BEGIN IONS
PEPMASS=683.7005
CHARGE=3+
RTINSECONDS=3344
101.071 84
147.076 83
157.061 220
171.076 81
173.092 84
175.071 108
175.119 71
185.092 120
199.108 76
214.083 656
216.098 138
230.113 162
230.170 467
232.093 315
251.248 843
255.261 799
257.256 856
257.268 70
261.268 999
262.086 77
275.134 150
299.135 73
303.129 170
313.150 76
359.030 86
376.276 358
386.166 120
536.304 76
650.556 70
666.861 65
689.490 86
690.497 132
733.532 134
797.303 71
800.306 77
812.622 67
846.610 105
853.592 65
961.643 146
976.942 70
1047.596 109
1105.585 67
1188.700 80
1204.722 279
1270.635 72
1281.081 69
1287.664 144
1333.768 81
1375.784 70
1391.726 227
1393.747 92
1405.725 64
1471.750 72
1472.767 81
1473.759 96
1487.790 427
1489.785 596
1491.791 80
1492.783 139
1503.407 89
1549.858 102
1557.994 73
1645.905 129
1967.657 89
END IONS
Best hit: SSGATPSQENEDLK(tmt)K(tmt)
Conf.: firm
Elemental formula: C80[13C]8H147N21[15N]2O32; Calculated mass: 2048.0792 Da; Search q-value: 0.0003; Species: Mytilus galloprovincialis
Peaks accounted for: [(101.07, "imm Q"), (147.08, "a2"), (157.06, "b2-H2O"), (175.07, "b2"), (214.08, "b3-H2O"), (216.10, "SGA internal"), (230.11, "GAT internal"), (230.17, "cleaved tag"), (232.09, "b3"), (275.13, "a4"), (303.13, "b4"), (313.15, "PSQ internal"), (376.28, "y1"), (386.17, "b5-H2O"), (733.53, "y2"), (846.61, "y3"), (961.64, "y4"), (1204.72, "y6"), (1333.77, "y7"), (1645.91, "y10")]

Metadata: Taxonomy: Mytilus galloprovincialis. Protease: trypsin. Analysis was carried out on LTQ Orbitrap Elite.